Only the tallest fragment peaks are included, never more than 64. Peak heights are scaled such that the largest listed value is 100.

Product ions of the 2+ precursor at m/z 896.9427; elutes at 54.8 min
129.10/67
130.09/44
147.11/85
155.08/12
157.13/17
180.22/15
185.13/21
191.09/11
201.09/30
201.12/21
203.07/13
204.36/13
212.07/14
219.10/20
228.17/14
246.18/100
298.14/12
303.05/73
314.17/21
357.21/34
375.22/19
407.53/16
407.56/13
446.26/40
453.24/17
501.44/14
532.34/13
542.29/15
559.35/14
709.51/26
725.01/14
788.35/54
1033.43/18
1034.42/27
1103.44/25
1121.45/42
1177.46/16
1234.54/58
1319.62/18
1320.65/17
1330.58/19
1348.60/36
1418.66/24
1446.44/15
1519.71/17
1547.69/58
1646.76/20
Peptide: DNSRSLDMDSIIAEVK, almost certain
Mods: none
Calculated mass: 1791.8673 Da
Error: +2.0 ppm
Matched intensity: 69%
Bond coverage: 8 of 15
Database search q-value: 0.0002
Protein: Keratin, type II cytoskeletal 8 (KRT8, P05787)
Protein positions: 249-264
Organism: Homo sapiens
Specificity: one end was not made by the enzyme
Ion assignments:
- y1-H2O, 129.10
- y1-NH3, 130.09
- y1, 147.11
- internal IA-CO, 157.13
- internal IA, 185.13
- internal AE, 201.09
- internal SL, 201.12
- internal DS, 203.07
- b2-H2O, 212.07
- y2-H2O, 228.17
- y2, 246.18
- internal IAE, 314.17
- y3-H2O, 357.21
- y3, 375.22
- y4, 446.26
- y5, 559.35
- b7, 788.35
- b9, 1034.42
- b10-H2O, 1103.44
- b10, 1121.45
- b11, 1234.54
- b12-NH3, 1330.58
- b13, 1418.66
- a14, 1519.71
- b14, 1547.69
- b15, 1646.76

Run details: Species of origin: Homo sapiens. Sample details: material: organoid conditioned medium; treatment: forskolin; dose: 10 µM; time: 24 h secretion after 5 days differentiation; extract: 10 kDa filtrate, endogenous peptides. Protein cleavage by trypsin. Setup: Q Exactive HF, HCD.